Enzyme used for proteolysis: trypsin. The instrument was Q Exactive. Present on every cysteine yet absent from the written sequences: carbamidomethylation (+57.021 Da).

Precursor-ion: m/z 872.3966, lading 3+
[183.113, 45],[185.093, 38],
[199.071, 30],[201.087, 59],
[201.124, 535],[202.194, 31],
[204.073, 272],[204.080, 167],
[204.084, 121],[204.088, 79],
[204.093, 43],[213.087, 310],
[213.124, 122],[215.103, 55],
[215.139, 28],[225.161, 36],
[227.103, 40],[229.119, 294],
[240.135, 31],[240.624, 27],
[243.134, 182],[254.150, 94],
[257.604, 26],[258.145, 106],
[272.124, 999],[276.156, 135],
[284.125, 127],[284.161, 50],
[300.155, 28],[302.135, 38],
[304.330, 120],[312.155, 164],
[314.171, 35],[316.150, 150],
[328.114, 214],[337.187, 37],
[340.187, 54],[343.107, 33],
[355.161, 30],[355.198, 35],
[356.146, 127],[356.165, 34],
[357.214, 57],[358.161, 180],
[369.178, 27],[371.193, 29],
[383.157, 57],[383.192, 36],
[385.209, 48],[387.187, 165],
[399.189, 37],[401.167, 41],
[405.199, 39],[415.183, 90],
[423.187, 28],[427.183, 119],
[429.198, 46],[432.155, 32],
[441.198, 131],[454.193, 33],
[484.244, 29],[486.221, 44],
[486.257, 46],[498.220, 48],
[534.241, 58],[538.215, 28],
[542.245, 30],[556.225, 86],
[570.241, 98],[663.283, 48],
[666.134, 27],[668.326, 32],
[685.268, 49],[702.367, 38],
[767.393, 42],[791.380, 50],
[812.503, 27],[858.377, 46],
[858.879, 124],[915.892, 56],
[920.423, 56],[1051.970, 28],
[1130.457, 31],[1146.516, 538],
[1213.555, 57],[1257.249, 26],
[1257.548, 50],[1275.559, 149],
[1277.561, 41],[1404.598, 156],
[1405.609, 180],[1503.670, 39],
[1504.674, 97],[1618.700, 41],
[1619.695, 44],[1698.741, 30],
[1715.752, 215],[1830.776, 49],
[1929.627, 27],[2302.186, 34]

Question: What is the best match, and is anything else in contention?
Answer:
#1 GVDLEATVDPDVEEPEEKEEEEK | confident, 99%

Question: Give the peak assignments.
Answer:
258.145	y2-H2O+
272.124	b3+
276.156	y2+
284.125	internal EAT-H2O
302.135	internal EAT
312.155	internal VDP
314.171	internal LEA
316.150	internal TVD
328.114	internal DPD
356.146	internal EEP
357.214	a4+
358.161	internal DLE
385.209	b4+
387.187	y3-H2O+
405.199	y3+
427.183	internal VDPD
429.198	internal DLEA
441.198	internal PDVE
484.244	internal PEEK
534.241	y4+
570.241	internal PDVEE
663.283	y5+
668.326	b7-H2O+
767.393	b8-H2O+
791.380	y6+
858.377	y14++
915.892	y15++
920.423	y7+
1146.516	y9+
1257.548	y10-H2O+
1275.559	y10+
1404.598	y11+
1405.609	y11+ 13C
1503.670	y12+
1618.700	y13+
1619.695	y13+ 13C
1715.752	y14+
1830.776	y15+

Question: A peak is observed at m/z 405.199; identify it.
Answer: m/z 405.199 represents y3+, namely the last 3 residues (EEK), charge 1+.